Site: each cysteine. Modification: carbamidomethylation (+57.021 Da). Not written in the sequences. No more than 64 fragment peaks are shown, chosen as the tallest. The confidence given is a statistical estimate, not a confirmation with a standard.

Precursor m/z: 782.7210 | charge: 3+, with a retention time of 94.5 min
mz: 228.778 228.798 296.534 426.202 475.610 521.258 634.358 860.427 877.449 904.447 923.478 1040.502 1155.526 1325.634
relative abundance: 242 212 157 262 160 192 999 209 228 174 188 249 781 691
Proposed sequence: EGKEIYTTVGIDYNEPKFDK
Probability: 90%
Elemental formula: C106H160N24O36
Calculated mass: 2345.1427 Da
Mass error: -0.7 ppm
Cleavages seen: 5 of 19
Source protein: Propionyl-CoA carboxylase alpha chain, mitochondrial (pcca-1, Q19842)
Protein positions: 32-51
Protein's organism: Caenorhabditis elegans
Neutral mass: 2345.141 Da
Peak identities: y(5) 634.358 | y(9) 1155.526 | y(11) 1325.634 | b(4)-H2O 426.202 | y(8) 1040.502 | y(7) 877.449 | b(8)-H2O 904.447

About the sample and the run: Taxonomy: Caenorhabditis elegans. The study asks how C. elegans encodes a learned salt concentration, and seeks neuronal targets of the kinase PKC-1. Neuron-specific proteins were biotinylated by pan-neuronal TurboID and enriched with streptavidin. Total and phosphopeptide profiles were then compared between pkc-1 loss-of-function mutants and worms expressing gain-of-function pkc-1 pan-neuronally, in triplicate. Recorded for this sample: material: whole animals, neuronal proteins labelled by TurboID; genotype: pkc-1(nj3) loss of function; pan-neuronal TurboID; time: young adult; extract: streptavidin-enriched proteins, total peptides. The protease here was trypsin. Data were collected with HCD fragmentation on Q Exactive HF.